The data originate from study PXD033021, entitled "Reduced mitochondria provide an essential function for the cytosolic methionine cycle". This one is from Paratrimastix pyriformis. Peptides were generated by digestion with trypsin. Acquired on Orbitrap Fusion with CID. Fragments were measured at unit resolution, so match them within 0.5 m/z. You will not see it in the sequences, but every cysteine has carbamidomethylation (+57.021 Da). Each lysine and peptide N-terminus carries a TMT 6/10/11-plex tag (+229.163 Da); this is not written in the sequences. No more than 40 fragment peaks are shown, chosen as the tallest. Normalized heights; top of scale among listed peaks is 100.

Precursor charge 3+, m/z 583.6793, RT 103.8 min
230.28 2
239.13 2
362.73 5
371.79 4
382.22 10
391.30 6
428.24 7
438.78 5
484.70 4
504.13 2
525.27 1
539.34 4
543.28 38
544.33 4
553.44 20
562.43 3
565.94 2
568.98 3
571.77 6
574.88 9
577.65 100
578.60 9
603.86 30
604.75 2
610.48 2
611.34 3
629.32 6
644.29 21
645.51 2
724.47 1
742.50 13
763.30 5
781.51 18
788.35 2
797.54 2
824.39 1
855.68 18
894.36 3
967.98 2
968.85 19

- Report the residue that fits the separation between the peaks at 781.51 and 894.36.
  Between the peaks lies a gap of 112.85, matching leucine or isoleucine (L/I), for which the residue mass is 113.08.

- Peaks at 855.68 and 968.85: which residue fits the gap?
  A difference of 113.17 is observed; it matches leucine or isoleucine (L/I), residue mass 113.08.

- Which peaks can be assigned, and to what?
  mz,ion
543.28,y5
644.29,y6
781.51,y7
391.30,y7(2+)
894.36,y8
629.32,b4
742.50,b5
855.68,b6
968.85,b7
484.70,b7(2+)
553.44,b8(2+)
603.86,b9(2+)
763.30,y7-18
382.22,y7-18(2+)
438.78,y8-18(2+)
577.65,parent-18(3+)
544.33,y5 M+1

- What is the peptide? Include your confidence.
  NLATILLHTPSPSR
ID confidence: 99%

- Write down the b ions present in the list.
  b4, b5, b6, b7, b8 and b9.

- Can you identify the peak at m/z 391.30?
  The ion at m/z 391.30 is y7(2+), corresponding to the last 7 residues (HTPSPSR), charge 2+.

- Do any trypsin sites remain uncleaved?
  No.

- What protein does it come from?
  E3 ubiquitin-protein ligase HERC2 (PAPYR_6903, A0ABQ8UH86), residues 1018 to 1031.